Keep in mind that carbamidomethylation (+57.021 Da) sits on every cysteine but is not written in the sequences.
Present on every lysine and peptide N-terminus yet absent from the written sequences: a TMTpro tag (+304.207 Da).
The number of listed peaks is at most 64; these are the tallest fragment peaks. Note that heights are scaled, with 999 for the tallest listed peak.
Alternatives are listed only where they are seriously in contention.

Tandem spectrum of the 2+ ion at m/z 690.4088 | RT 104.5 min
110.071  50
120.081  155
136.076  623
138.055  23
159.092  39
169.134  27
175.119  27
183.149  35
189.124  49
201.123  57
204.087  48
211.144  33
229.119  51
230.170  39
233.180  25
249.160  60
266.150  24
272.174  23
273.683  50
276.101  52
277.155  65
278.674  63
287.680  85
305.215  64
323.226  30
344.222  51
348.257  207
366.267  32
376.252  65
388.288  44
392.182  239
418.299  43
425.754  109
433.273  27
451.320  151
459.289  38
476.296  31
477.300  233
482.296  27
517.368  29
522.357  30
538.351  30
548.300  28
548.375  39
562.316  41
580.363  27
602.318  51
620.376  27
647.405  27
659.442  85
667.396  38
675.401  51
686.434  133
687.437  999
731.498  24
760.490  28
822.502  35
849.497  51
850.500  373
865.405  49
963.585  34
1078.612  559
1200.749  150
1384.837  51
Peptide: ATPIYLDILG (confidence 99%)
Modified residues: only the fixed ones | Formula: C59[13C]7H107N11[15N]2O18 | Share of listed intensity explained: 65% | Bond coverage: 7 of 9 | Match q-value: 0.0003 | Protein: NT-3 growth factor receptor (Ntrk3, Q03351) | Protein positions: 855-864 | Residues the ladder does not order: P3-I4, L9-G10
Annotation: imm. Y at 136.076; int. PI-CO at 183.149; y2 at 189.124; int. LD-CO at 201.123; int. PI at 211.144; int. LD at 229.119; int. IY-CO at 249.160; int. IY at 277.155; intact tag at 305.215; a1 at 348.257; b1 at 376.252; int. YLD at 392.182; b2-H2O at 459.289; b2 at 477.300; int. PIYLD at 602.318; a4 at 659.442; b4 at 687.437; a5 at 822.502; b5 at 850.500; b6 at 963.585; b7 at 1078.612

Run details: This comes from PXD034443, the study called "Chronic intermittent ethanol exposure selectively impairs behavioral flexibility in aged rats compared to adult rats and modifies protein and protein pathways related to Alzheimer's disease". Organism: Rattus norvegicus. Sample conditions: material: hippocampus; time: aged (70 weeks old at start); tmt mix: ethanol gavage and water gavage rats; fraction: 8. Peptides were produced with trypsin as the protease. Instrument used: Q Exactive HF.